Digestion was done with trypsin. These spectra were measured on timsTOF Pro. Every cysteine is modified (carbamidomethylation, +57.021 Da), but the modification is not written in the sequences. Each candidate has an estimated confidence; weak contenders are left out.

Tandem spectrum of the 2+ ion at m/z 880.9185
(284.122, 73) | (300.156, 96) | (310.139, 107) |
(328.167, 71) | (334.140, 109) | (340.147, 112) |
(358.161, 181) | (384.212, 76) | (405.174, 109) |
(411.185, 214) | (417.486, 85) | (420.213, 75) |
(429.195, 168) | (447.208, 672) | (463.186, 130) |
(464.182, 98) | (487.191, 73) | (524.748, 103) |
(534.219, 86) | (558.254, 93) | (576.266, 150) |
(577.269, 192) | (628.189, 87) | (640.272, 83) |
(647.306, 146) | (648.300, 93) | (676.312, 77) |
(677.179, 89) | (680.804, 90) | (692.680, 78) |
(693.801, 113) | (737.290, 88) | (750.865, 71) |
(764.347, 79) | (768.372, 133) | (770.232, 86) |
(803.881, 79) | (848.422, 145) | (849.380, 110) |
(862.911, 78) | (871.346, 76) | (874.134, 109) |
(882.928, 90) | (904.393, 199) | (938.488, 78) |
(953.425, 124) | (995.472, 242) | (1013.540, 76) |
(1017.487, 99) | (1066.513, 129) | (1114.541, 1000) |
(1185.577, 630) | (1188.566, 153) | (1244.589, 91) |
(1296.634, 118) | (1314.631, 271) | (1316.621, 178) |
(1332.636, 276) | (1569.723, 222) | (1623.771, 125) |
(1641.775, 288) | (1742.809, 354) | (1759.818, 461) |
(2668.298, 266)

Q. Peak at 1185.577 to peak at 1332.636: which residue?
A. The step is 147.059; phenylalanine (F) has residue mass 147.068 and matches it.

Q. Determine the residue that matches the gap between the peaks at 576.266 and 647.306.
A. The spacing of 71.040 matches alanine (A), whose residue mass is 71.037.

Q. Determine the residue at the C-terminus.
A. T = threonine.

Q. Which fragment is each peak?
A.
ion	m/z
y4	447.208
y8	904.393
y9	1017.487
y10	1114.541
y11	1185.577
y12	1332.636
b3	358.161
b4	429.195
b5	576.266
b6	647.306
b9	1013.540
b12	1314.631
b15	1641.775
b3-H2O	340.147
b4-H2O	411.185
b5-H2O	558.254
b12-H2O	1296.634
b15-H2O	1623.771
internal-DAP	284.122
internal-IDA	300.156
internal-DAF	334.140
internal-DAFA	405.174

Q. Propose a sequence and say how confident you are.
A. EIDAFAPLRDDAPTET [99%]

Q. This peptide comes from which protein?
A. Inositol-1-monophosphatase (IMPA1, A0A673Z1C2, Salmo trutta), residues 294 to 309.

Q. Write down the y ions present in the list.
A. y4, y8, y9, y10, y11 and y12.

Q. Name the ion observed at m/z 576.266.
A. That's b5 at m/z 576.266, in other words the first 5 residues (EIDAF), charge 1+.

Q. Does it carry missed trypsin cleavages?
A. The count is 1, after R9.